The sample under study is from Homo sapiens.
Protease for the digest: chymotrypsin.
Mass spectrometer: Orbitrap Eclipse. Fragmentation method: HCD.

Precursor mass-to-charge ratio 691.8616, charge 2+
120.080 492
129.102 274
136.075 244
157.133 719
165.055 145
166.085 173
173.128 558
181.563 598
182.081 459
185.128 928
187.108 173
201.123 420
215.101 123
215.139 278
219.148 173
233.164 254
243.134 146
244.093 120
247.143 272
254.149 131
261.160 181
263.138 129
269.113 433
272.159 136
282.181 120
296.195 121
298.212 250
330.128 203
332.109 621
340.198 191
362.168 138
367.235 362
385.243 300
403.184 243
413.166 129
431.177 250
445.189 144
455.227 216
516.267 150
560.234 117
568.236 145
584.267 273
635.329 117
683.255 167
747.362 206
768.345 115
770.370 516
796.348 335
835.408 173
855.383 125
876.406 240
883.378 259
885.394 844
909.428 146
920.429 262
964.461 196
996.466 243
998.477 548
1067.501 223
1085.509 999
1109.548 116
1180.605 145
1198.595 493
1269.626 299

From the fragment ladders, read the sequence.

The precursor is at m/z 691.8616, its charge is 2+, and its neutral mass is 1381.709 Da.

y ions read from the C-terminal end; the starting point is water plus a proton (19.018):
y? 340.198: +321.180 = residues left unassigned
y? 455.227: +115.029 = D
y? 584.267: +129.040 = E
y? 770.370: +186.103 = tentatively S + V, order unknown
y? 885.394: +115.024 = D
y? 998.477: +113.083 = L/I
y? 1085.509: +87.032 = S
y? 1198.595: +113.086 = L/I
y? 1269.626: +71.031 = A
What remains between the final y ion and the whole peptide (MH+)? 113.09 = L/I

b ions: N-terminus first, starting mass one proton (1.007):
b2 185.128: +184.121 = tentatively A + L/I, order unknown
b3 298.212: +113.084 = L/I
b4 385.243: +87.031 = S

These singly charged ions give only part of the sequence: LALSLD<gap 186.103>ED<gap 321.180>. Read L as L or I.

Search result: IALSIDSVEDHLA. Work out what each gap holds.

186.103 Da is SV, whose residues add up to 186.100.
321.180 Da is HLA, whose residues add up to 321.180.
Whole peptide: calculated 1381.709 Da, measured 1381.709.

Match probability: 0.99
Ions assigned: y3 at 340.198, y4 at 455.227, y5 at 584.267, y7 at 770.370, y8 at 885.394, y9 at 998.477, y10 at 1085.509, y11 at 1198.595, y12 at 1269.626, y12(2+) at 635.329, b2 at 185.128, b3 at 298.212, b4 at 385.243, y10-H2O at 1067.501, b4-H2O at 367.235, a2 at 157.133, internal LS-CO at 173.128, internal SV at 187.108, internal LS at 201.123, internal ALS-H2O at 254.149, internal ALS at 272.159, internal SIDS at 403.184, internal DSVE at 431.177